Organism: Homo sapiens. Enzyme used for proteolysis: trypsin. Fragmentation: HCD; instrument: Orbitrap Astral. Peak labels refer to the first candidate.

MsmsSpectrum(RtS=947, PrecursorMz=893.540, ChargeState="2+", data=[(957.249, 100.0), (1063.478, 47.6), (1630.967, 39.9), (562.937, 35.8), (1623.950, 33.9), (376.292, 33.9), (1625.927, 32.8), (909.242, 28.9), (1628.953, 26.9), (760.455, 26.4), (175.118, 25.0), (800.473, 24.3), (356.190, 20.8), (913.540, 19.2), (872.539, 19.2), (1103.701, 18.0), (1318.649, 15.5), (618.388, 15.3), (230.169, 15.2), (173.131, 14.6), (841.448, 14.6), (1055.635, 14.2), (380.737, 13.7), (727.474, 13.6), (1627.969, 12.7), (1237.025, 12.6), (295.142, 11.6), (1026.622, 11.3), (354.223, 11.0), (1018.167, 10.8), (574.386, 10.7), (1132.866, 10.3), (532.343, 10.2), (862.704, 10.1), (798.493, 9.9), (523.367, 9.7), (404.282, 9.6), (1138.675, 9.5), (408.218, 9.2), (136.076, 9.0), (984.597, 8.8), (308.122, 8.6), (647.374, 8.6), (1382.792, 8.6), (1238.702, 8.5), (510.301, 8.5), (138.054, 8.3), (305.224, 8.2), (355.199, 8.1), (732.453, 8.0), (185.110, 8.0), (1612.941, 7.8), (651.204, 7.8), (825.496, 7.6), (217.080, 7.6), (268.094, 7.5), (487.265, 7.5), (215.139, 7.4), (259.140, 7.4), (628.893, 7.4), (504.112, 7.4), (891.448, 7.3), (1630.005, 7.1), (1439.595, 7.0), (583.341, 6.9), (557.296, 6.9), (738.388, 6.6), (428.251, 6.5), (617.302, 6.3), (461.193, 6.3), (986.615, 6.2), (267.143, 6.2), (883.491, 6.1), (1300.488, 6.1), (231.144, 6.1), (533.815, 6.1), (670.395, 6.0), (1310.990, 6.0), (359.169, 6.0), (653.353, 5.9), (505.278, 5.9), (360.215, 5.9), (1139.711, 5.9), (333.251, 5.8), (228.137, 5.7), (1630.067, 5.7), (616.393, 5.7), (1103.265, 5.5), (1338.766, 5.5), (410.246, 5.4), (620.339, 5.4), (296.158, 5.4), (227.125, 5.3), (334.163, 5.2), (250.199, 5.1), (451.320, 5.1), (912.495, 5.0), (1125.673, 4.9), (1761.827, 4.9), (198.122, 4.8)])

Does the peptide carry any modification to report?
Yes, as follows: a TMTpro tag on the N-terminus.

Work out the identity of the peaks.
175.118	y(1)
487.265	y(4)
800.473	y(7)
913.540	y(8)
1026.622	y(9)
1139.711	y(10)
1382.792	y(12)
404.282	b(1)
647.374	b(3)
760.455	b(4)
986.615	b(6)
259.140	y(2)-17
356.190	y(3)-17
1055.635	b(7)-18
376.292	a(1)
732.453	a(4)

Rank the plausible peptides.
[TMTpro]-VNELLLSILNPTR, probability 0.99